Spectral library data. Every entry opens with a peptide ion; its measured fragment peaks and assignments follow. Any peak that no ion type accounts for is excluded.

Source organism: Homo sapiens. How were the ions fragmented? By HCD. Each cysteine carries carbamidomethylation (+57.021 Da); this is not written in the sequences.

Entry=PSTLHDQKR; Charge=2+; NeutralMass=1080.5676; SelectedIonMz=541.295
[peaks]
110.072/5.7 (imm H);
157.098/13.6 (a2);
167.082/8.0 (b2-H2O);
175.120/29.2 (y1);
185.093/15.4 (b2);
268.130/36.6 (b3-H2O);
286.141/23.6 (b3);
303.217/3.9 (y2);
342.184/30.7 (y5^2);
398.727/19.1 (y6^2);
431.274/38.1 (y3);
440.246/16.0 (y7-H2O^2);
449.251/20.9 (y7^2);
483.763/5.2 (y8-H2O^2);
492.769/62.9 (y8^2);
532.288/26.5 (precursor-H2O^2);
536.286/7.4 (b5);
546.304/48.0 (y4);
651.314/7.0 (b6);
683.362/100.0 (y5);
796.448/35.7 (y6);
897.493/29.6 (y7);
907.474/17.1 (b8);
984.528/41.9 (y8)
$$$$
Confidence in the match: 99%

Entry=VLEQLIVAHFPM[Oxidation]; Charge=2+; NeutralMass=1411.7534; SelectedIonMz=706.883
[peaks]
101.071/13.7 (imm Q);
110.071/22.0 (imm H);
120.081/45.6 (imm F);
166.053/6.5 (y1);
171.112/7.2 (internal VA);
185.164/97.3 (a2);
199.107/21.2 (y2-CH4SO);
199.180/22.6 (internal LI-CO);
213.159/75.9 (b2);
214.155/25.1 (internal QL-CO);
227.175/6.9 (internal LI);
240.097/31.8 (internal EQ-H2O);
242.150/24.7 (internal QL);
243.133/26.3 (internal LE);
258.107/28.9 (internal EQ);
263.105/100.0 (y2);
285.133/7.8 (internal HF);
308.171/19.5 (internal VAH);
342.202/19.9 (b3);
353.180/23.7 (internal LEQ-H2O);
355.232/17.3 (internal QLI);
356.172/26.8 (internal AHF);
371.190/37.5 (internal LEQ);
410.172/43.1 (y3);
421.255/8.6 (internal IVAH);
455.236/34.3 (internal VAHF);
470.257/21.1 (b4);
484.275/17.7 (internal LEQL);
547.236/31.3 (y4);
555.347/6.3 (a5);
583.342/24.0 (b5);
618.270/31.0 (y5);
696.419/6.2 (b6);
717.340/38.0 (y6);
830.419/52.3 (y7);
943.497/20.8 (y8);
1200.593/6.5 (y10)
$$$$
Confidence in the match: 99%

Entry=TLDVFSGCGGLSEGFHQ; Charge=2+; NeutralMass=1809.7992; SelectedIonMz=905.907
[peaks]
187.107/9.5 (internal DV-CO);
187.143/50.5 (a2);
215.103/6.5 (internal DV);
215.139/22.8 (b2);
229.119/5.6 (internal LD);
284.135/17.6 (y2);
330.165/100.0 (b3);
401.237/14.0 (a4);
429.232/18.9 (b4);
449.200/4.9 (internal DVFS);
488.225/23.7 (y4);
617.264/6.8 (y5);
704.297/16.0 (y6);
874.398/6.7 (y8);
931.429/30.6 (y9);
1091.455/16.0 (y10);
1148.479/29.3 (y11);
1235.509/53.6 (y12);
1364.584/5.8 (y13-H2O);
1382.581/61.5 (y13)
$$$$
Confidence in the match: 99%

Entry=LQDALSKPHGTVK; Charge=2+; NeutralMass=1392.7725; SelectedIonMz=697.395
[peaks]
129.103/8.3 (y1-H2O);
130.086/2.6 (y1-NH3);
147.114/4.7 (y1);
187.072/4.5 (internal DA);
216.100/5.7 (internal QD-CO);
216.134/6.4 (internal SK);
225.125/14.5 (b2-NH3);
235.119/8.4 (internal PH);
242.151/30.2 (b2);
244.094/18.8 (internal QD);
300.156/9.8 (internal DAL);
315.131/5.7 (internal QDA);
340.152/5.2 (b3-NH3);
357.179/37.0 (b3);
386.240/5.8 (y4-H2O);
387.189/4.1 (internal DALS);
404.253/19.0 (y4);
411.190/8.0 (b4-NH3);
428.218/17.6 (b4);
541.311/6.5 (y5);
620.355/21.1 (y6-H2O);
638.365/100.0 (y6);
766.462/16.9 (y7);
835.490/8.8 (y8-H2O);
853.490/49.8 (b8);
948.572/7.3 (y9-H2O);
966.578/20.4 (y9);
1037.618/18.8 (y10);
1152.642/36.2 (y11)
$$$$
Confidence in the match: 99%

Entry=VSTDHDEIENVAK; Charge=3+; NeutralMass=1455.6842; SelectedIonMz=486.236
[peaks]
102.055/13.5 (imm E);
110.071/35.6 (imm H);
129.102/50.1 (y1-H2O);
130.086/30.1 (y1-NH3);
147.112/53.7 (y1);
159.112/44.2 (y3^2);
171.076/18.8 (internal ST-H2O);
187.107/19.9 (b2);
189.086/11.8 (internal ST);
200.139/9.8 (y2-H2O);
201.123/10.1 (y2-NH3);
217.081/9.0 (internal TD);
218.149/41.3 (y2);
243.134/9.9 (internal EI);
244.092/5.0 (internal EN);
253.092/15.5 (internal DH);
431.260/14.3 (y4);
441.173/11.7 (internal STDH);
527.762/39.0 (y9^2);
560.303/14.9 (y5);
585.271/23.9 (y10^2);
635.797/32.1 (y11^2);
670.308/15.5 (y12-H2O^2);
673.384/8.7 (y6);
679.313/100.0 (y12^2);
784.306/4.4 (b7);
917.456/25.5 (y8);
1140.469/10.2 (b10)
$$$$
Confidence in the match: 99%

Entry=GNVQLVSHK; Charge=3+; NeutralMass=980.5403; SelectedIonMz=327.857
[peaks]
110.073/18.0 (imm H);
129.104/11.9 (y1-H2O);
130.088/6.9 (y1-NH3);
147.114/13.9 (y1);
155.047/29.7 (b2-NH3);
172.073/46.3 (b2);
185.166/15.6 (internal LV-CO);
186.107/5.6 (y3^2);
186.125/11.8 (internal NV-CO);
213.162/6.1 (internal LV);
214.121/13.8 (internal NV);
225.100/58.0 (internal SH);
228.136/26.0 (internal VQ);
235.642/11.1 (y4^2);
254.116/19.1 (b3-NH3);
266.164/16.1 (y2-H2O);
271.143/30.7 (b3);
284.174/23.7 (y2);
292.185/16.1 (y5^2);
306.158/5.6 (internal VSH-H2O);
324.167/11.1 (internal VSH);
342.179/7.5 (internal NVQ);
347.209/26.5 (y6-H2O^2);
347.702/66.7 (y6-NH3^2);
353.196/17.5 (y3-H2O);
371.207/100.0 (y3);
382.175/14.2 (b4-NH3);
405.751/7.4 (y7^2);
452.266/12.0 (y4-H2O);
454.257/8.9 (y8-NH3^2);
455.265/9.0 (internal NVQL);
470.277/56.8 (y4);
495.261/6.2 (b5-NH3);
565.356/7.6 (y5-H2O);
583.362/60.0 (y5);
593.345/6.0 (b6-H2O);
694.395/29.1 (y6-NH3);
711.420/9.6 (y6)
$$$$
Confidence in the match: 99%